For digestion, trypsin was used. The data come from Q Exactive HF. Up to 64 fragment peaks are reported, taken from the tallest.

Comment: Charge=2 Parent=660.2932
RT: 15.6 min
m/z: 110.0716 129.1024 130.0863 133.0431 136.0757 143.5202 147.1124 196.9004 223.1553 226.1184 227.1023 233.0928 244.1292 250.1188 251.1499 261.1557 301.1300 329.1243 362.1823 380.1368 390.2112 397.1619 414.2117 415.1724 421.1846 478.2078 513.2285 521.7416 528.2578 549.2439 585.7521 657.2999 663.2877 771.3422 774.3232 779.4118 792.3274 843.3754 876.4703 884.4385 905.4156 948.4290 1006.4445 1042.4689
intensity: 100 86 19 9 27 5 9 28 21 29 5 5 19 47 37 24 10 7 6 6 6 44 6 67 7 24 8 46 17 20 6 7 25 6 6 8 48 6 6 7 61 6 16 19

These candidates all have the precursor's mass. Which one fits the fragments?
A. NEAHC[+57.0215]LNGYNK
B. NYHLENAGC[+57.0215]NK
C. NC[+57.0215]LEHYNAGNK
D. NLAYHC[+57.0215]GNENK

Selected: B, NYHLENAGC[+57.0215]NK. Series b and y, matched ions: 2 for A, 14 for B, 2 for C and 2 for D.

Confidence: very high, 99%
Ions assigned: 110.0716 = H immonium, 129.1024 = y1-H2O, 130.0863 = y1-NH3, 133.0431 = C(cam) immonium, 136.0757 = Y immonium, 147.1124 = y1, 223.1553 = internal-HL-CO, 244.1292 = y2-NH3, 250.1188 = a2, 251.1499 = internal-HL, 261.1557 = y2, 301.1300 = internal-YH, 397.1619 = b3-H2O, 414.2117 = internal-YHL, 415.1724 = b3, 421.1846 = y3, 478.2078 = y4, 513.2285 = y9-NH3²⁺, 521.7416 = y9²⁺, 528.2578 = b4, 549.2439 = y5, 657.2999 = b5, 663.2877 = y6, 771.3422 = b6, 774.3232 = y7-H2O, 792.3274 = y7, 905.4156 = y8, 1042.4689 = y9